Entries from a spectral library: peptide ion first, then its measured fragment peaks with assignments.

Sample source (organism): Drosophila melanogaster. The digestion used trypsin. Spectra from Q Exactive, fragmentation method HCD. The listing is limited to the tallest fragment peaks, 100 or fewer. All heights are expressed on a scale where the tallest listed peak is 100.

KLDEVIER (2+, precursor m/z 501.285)
129.102,100;760.383,87 [y6];873.466,65 [y7];175.119,54 [y1];474.267,36;
110.071,35;645.355,33 [y5];453.192,26;173.128,25;197.165,16;
587.363,15;516.314,15 [y4];492.772,13 [parent-NH3++];700.436,13;799.370,12;
187.144,12;417.246,10 [y3];136.076,10;186.087,10;101.108,9 [a1];
300.129,8;456.299,8;468.721,8;344.145,8 [internal DEV];101.071,7;
102.055,7 [immonium E];158.092,7 [y1-NH3];304.160,7 [y2];189.099,7;287.134,7 [y2-NH3];
883.446,7;457.228,6 [internal LDEV];368.193,6;492.274,6 [parent-H2O++];388.669,6;
245.076,6;442.273,6;224.176,6 [b2-H2O];221.103,6;147.113,6;
716.333,5;242.185,5 [b2];130.086,5;745.419,5;215.139,5;
116.071,5;171.113,5;229.118,5;581.268,5;112.087,5 [immonium R-NH3];
172.071,5;129.066,5;331.218,5;743.360,4 [y6-NH3];143.118,4;
201.123,4;199.108,4;773.371,4;358.161,4 [internal LDE];159.076,4;
444.186,4;240.097,4;120.081,4;214.191,4 [a2];225.158,4 [b2-NH3];
627.345,4 [y5-H2O];269.123,4;200.139,4;243.108,4;272.165,4;
357.212,4 [b3];400.218,4 [y3-NH3];115.050,4;413.211,4;587.273,4;
131.081,3;127.050,3;396.188,3;522.295,3;155.082,3;
157.097,3;466.277,3;193.110,2;157.108,2 [y1-H2O];310.176,2;
183.112,2;102.092,2;856.442,2 [y7-NH3];197.129,2;311.171,2;
450.273,2;365.670,2;285.101,2;169.097,2;379.208,2;
557.321,2;863.370,2;127.086,2;457.770,2;231.097,2
Confidence: confident

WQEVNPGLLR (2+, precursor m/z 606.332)
170.060,100;159.092,96 [immonium W];897.515,84 [y8];1008.547,51 [y9-NH3];555.362,47 [y5];
768.473,38 [y7];669.404,37 [y6];298.119,34 [b2-NH3];204.113,28;1025.574,20 [y9];
315.145,20 [b2];175.119,18 [y1];187.087,13;132.081,13;444.188,11 [b3];
538.335,11 [y5-NH3];130.065,9;504.284,9 [y9-H2O++];410.133,8;129.102,7;
652.377,7 [y6-NH3];215.119,6;253.097,5;268.165,5 [internal PGL];879.505,5 [y8-H2O];
427.160,5 [b3-NH3];288.203,5 [y2];225.102,5;181.061,5;110.072,5;
120.081,4;458.308,4 [y4];287.149,4 [a2];258.108,4 [internal QE];212.103,4 [internal NP];
136.076,4;142.065,3;270.124,3;159.113,3;157.134,3;
1080.576,3;990.551,3;509.201,3;382.139,3;101.071,3 [immonium Q];
147.113,3;214.119,3 [internal VN];589.307,3;271.177,2 [y2-NH3];240.099,2 [internal QE-H2O];
399.167,2;230.114,2 [internal QE-CO];278.184,2 [y5++];1007.569,2 [y9-H2O];201.124,2;
357.177,2 [internal QEV];401.289,2 [y3];680.372,2;1036.536,2;158.093,2 [y1-NH3];
171.113,2 [internal GL];495.331,2;214.086,2;438.272,2;353.255,2;
296.089,2;112.087,2 [immonium R-NH3];526.229,2 [b4-NH3];102.055,2 [immonium E];381.250,2 [internal PGLL];
155.081,2 [internal PG];207.113,2;183.112,2;481.210,2;199.181,2 [internal LL-CO];
454.196,2;143.118,2 [internal GL-CO];227.176,2 [internal LL];339.167,2 [internal QEV-H2O];651.391,2;
239.081,2;115.054,2;241.081,1;608.269,1;991.530,1;
211.107,1;325.187,1;325.151,1
Confidence: confident

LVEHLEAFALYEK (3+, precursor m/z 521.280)
120.081,100 [immonium F];136.076,90 [immonium Y];110.072,67 [immonium H];227.175,55;129.102,49 [y1-H2O];
295.165,46;199.180,41;147.113,28 [y1];185.165,26 [a2];301.059,25;
299.061,22;130.086,21 [y1-NH3];249.160,21;439.219,20 [y3];175.119,19;
267.108,16;258.144,15 [y2-H2O];233.165,15;249.098,14;167.055,14;
187.144,14;764.451,12;102.055,12 [immonium E];276.155,12 [y2];173.128,11;
552.302,11 [y4];251.150,11;201.123,11;623.339,10 [y5];380.193,10 [internal EHL];
366.177,10 [internal VEH];792.428,10 [b7];101.071,10;392.733,9;215.139,9;
159.092,8;243.133,8;261.160,8;479.264,7 [b4];157.134,7;
564.338,7;104.053,7;182.080,7;197.128,7;221.103,6;
143.118,6;970.490,6 [y8];610.820,6 [y10++];417.035,6;223.156,6;
841.438,6 [y7];132.102,6;240.135,6 [b4++];183.149,6;219.113,6;
784.460,6;770.407,6 [y6];346.973,5;592.347,5 [b5];1083.571,5 [y9];
763.450,5;362.180,5 [internal EHL-H2O];213.159,5 [b2];509.238,5 [internal EHLE];721.385,5 [b6];
185.128,5;229.118,5;228.133,4;171.113,4;293.112,4;
679.340,4;608.302,4;563.339,4;156.077,4;129.066,4;
793.420,4;290.151,4 [internal AFA];191.118,4;663.399,4;169.053,4;
239.095,4;217.135,4;130.065,4;158.092,4;265.118,4;
155.081,4;361.028,4;115.087,4;242.150,4;200.139,4;
168.056,3;189.069,3;169.133,3;211.144,3;246.182,3;
340.259,3;183.113,3;166.061,3;103.055,3;127.087,3
Confidence: confident

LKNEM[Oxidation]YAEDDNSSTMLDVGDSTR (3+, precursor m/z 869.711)
749.341,100 [y7];862.426,73 [y8];634.315,71 [y6];535.247,67 [y5];129.102,44 [internal VG-CO];
363.199,41 [y3];993.466,38 [y9];1094.516,28 [y10];136.076,27 [immonium Y];175.119,22 [y1];
1181.548,19 [y11];825.399,19;104.053,14 [immonium M];995.455,14 [b8];745.195,14;
699.190,11;713.797,10 [b12++];478.226,10 [y4];681.181,10;1225.507,10 [b10];
932.370,9;866.409,9 [b7];217.137,9;242.186,9 [b2];147.113,8;
391.127,8 [internal NEM[Oxidation]];1044.572,8;244.092,8 [internal NE];795.365,7 [b6];727.185,7;
202.082,7 [internal NS];1145.510,7;120.081,7;790.322,7;157.061,7;
201.087,7 [internal AE];171.076,7 [internal ST-H2O];272.171,6;101.071,6;143.082,6;
1096.502,6;230.077,6 [internal DN];731.334,6 [y7-H2O];226.119,6;205.100,6 [internal TM-CO];
1226.484,6;705.290,6 [b12-NH3++];856.483,6;240.097,5;276.165,5 [y2];
1110.465,5 [b9];286.103,5;258.109,5;157.097,5 [internal VG];102.055,5 [immonium E];
568.310,5 [b5-CH4SO];864.420,5;681.791,5;461.204,5 [y4-NH3];1091.525,5;
519.224,5 [internal KNEM[Oxidation]];682.285,5;635.172,5;632.309,5 [b5];356.228,4 [b3];
360.157,4 [internal MLD];1339.525,4;233.095,4 [internal TM];189.086,4 [internal ST];1005.503,4;
345.104,4 [internal DDN];545.328,4;158.093,4 [y1-NH3];1183.537,4;204.086,4;
130.097,3;396.226,3;185.164,3;228.133,3;1268.561,3 [y12];
235.108,3 [internal YA];153.066,3;229.117,3 [internal LD];1303.585,3;548.197,3;
465.162,3;613.756,3;1149.613,3;670.271,3 [b11++];227.065,2;
125.071,2;260.196,2;110.072,2;889.414,2;789.425,2;
696.283,2;327.129,2;739.298,2;1071.502,2;759.299,2
Confidence: confident

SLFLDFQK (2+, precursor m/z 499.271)
173.128,100 [a2];120.081,52 [immonium F];110.071,49;797.416,20 [y6];201.123,18 [b2];
376.185,16 [internal FLD];199.180,15;537.266,15 [y4];233.164,13 [internal LF-CO];770.380,13;
650.349,13 [y5];422.239,12 [y3];269.160,10;258.144,9 [y2-NH3];657.296,8;
129.102,7 [y1-H2O];175.118,7;235.107,7 [internal DF-CO];275.171,7 [y2];276.133,6 [internal FQ];
261.158,6 [internal LF];147.112,6 [y1];257.160,6 [y2-H2O];614.292,5;251.149,4;
225.097,4;136.075,4;101.071,4 [immonium Q];263.102,4 [internal DF];495.262,3;
130.086,3 [y1-NH3];501.203,3;227.175,3;391.159,3 [internal DFQ];128.107,3;
240.134,3;364.151,3;387.201,3;520.241,2 [y4-NH3];348.192,2 [b3];
207.113,2;728.375,2;165.102,2;229.118,2 [internal LD];393.213,2;
156.076,2;727.373,2;523.253,2 [internal FLDF];540.280,2;596.281,2;
600.278,2;138.066,1;504.243,1 [internal LDFQ];780.387,1 [y6-NH3];303.170,1;
239.150,1;477.234,1;259.107,1;223.155,1;280.128,1;
519.253,1 [y4-H2O];405.213,1 [y3-NH3];633.328,1 [y5-NH3];158.092,1
Confidence: confident